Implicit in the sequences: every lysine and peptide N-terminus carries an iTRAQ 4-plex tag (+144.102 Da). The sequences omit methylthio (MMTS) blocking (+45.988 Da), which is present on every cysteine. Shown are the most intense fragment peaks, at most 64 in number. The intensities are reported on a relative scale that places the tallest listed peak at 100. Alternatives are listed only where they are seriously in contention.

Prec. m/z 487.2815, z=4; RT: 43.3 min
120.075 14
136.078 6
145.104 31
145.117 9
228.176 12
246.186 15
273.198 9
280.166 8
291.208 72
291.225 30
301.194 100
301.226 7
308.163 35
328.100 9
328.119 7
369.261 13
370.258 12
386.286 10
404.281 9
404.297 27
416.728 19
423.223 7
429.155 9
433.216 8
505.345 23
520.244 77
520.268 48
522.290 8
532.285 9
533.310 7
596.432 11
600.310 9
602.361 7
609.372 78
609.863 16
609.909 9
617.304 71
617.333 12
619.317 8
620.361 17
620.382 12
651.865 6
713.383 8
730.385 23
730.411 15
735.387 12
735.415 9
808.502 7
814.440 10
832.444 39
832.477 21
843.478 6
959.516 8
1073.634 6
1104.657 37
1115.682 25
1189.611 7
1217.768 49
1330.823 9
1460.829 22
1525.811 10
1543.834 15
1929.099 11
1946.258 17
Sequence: YPDPLIKPNDTIK
How sure: 0.90
Mods: only the fixed ones
Precursor error: -14.4 ppm
Bond coverage: 8 of 12
Observed mass: 1945.097 Da
Residues whose order the peaks leave open: Y1-D3, P8-N9, I12-K13
Identified fragments: 520.244 -> b3 | 617.304 -> b4 | 404.297 -> y2 | 1115.682 -> b7 | 730.385 -> b5 | 505.345 -> y3 | 620.382 -> y4 | 386.286 -> y2-H2O | 814.440 -> y6-NH3 | 1525.811 -> b11-NH3 | 808.502 -> PDPLIK internal | 602.361 -> y4-H2O | 423.223 -> PDPL internal | 136.078 -> imm Y | 843.478 -> b6

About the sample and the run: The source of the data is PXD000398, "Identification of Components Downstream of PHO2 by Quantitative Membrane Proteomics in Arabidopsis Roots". The analysed material came from Arabidopsis thaliana. Experimental condition: material: root; fraction: SCX fraction 48. The enzyme used for digestion was trypsin. Spectra were acquired on TripleTOF 5600.